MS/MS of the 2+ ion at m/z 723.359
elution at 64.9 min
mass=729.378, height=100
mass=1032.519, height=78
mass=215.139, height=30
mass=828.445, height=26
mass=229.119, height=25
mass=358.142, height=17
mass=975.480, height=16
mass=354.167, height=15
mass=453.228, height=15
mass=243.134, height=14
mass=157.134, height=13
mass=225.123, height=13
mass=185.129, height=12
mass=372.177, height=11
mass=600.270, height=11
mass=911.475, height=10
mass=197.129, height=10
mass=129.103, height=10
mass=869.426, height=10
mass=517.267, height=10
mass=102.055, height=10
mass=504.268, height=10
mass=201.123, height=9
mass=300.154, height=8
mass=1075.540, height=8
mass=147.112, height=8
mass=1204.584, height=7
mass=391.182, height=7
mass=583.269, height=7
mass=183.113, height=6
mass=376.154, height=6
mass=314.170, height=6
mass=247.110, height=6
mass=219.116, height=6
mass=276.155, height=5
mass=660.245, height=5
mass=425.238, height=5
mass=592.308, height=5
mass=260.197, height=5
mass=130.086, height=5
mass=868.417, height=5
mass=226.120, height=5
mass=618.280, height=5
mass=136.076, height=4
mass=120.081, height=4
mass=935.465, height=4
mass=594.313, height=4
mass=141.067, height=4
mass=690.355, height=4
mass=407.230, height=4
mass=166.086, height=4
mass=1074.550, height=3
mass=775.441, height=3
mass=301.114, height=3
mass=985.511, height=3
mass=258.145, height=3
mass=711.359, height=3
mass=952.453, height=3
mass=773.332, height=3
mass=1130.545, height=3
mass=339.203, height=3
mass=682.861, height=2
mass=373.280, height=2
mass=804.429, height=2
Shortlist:
#1 ELEVM[+15.9949]VPQLDEK | high
Modified residues: oxidation on M5
Molecular formula: C62H104N14O23S
Organism: Drosophila melanogaster
Order not shown by the fragments: E1-L2, P7-Q8
What each peak is: 729.38 (y6), 215.14 (a2), 828.45 (y7), 358.14 (internal-EVM[+15.9949]-H2O), 975.48 (y8), 354.17 (b3-H2O), 243.13 (b2), 225.12 (b2-H2O), 372.18 (b3), 600.27 (b5-H2O), 197.13 (internal-VP), 129.10 (y1-H2O), 102.06 (a1), 504.27 (y4), 147.11 (y1), 391.18 (y3), 583.27 (internal-PQLDE), 376.15 (internal-EVM[+15.9949]), 247.11 (internal-VM[+15.9949]), 219.12 (internal-VM[+15.9949]-CO), 276.16 (y2), 130.09 (y1-NH3), 226.12 (internal-PQ), 618.28 (b5), 1074.55 (y9), 258.15 (y2-H2O), 339.20 (internal-PQL)
Likely co-fragmented peptide: IDANPC[+57.0215]C[+57.0215]IEILK/2 at m/z 723.36, with 229.12 (b2), 260.20 (y2), 300.15 (b3), 373.28 (y3), 775.44 (y6), 935.47 (y7), 1032.52 (y8)

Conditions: Sample source (organism): Drosophila melanogaster. Experimental condition: strain: w1118; material: sperm from seminal vesicles; time: 7 days old; medium: cornmeal medium. Proteolysis: trypsin. Note that the instrument was Q Exactive.